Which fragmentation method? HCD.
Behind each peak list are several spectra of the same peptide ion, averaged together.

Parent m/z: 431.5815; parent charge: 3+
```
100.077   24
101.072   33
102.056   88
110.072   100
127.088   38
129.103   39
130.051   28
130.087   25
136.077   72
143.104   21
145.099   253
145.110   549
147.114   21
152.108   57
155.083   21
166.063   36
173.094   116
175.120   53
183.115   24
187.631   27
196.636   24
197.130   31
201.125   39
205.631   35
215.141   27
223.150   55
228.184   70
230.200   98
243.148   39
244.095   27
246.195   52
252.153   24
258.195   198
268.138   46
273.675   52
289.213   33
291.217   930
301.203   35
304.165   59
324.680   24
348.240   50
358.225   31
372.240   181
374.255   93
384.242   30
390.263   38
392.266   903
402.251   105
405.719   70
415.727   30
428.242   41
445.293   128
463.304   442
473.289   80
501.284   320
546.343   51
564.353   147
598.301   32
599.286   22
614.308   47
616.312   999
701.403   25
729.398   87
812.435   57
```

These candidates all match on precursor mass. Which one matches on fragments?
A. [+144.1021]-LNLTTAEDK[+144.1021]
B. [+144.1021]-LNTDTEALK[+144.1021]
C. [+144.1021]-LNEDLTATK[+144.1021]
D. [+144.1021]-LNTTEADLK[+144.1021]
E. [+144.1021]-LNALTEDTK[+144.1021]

[+144.1021]-LNEDLTATK[+144.1021], candidate C.

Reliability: 0.99
Explained peaks:
291.217: y1 +K[+144.1021]
392.266: y2 +T
196.636: y2++
463.304: y3 +A
564.353: y4 +T
258.195: b1 +[+144.1021]-L
372.240: b2 +N
501.284: b3 +E
616.312: b4 +D
729.398: b5 +L
374.255: y2-H2O
187.631: y2-H2O++
445.293: y3-H2O
223.150: y3-H2O++
546.343: y4-H2O
273.675: y4-H2O++
598.301: b4-H2O
599.286: b4-NH3
812.435: b6-H2O
230.200: a1
473.289: a3
701.403: a5
145.099: internal TA-CO
155.083: internal TA-H2O
173.094: internal TA
197.130: internal LT-H2O
215.141: internal LT
244.095: internal NE
102.056: E immonium
145.110: intact tag